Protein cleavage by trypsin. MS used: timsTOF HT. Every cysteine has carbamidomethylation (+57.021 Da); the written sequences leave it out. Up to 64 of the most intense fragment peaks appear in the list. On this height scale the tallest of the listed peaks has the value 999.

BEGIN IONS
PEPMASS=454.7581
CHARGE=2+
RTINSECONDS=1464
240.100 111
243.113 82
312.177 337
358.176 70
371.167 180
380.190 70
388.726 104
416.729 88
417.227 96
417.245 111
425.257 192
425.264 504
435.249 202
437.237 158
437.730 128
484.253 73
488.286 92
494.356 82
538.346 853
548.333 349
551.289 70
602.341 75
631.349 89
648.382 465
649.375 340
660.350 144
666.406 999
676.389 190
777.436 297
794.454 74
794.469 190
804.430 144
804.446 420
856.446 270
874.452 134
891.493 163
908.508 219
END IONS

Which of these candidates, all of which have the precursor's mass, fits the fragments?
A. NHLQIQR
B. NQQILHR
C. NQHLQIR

Option: B; peptide: NQQILHR.

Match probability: 0.99
Assigned peaks:
mz,ion
243.113,b2
312.177,y2
371.167,b3
425.264,y3
484.253,b4
538.346,y4
649.375,y5-17
666.406,y5
777.436,y6-17
794.469,y6
908.508,parent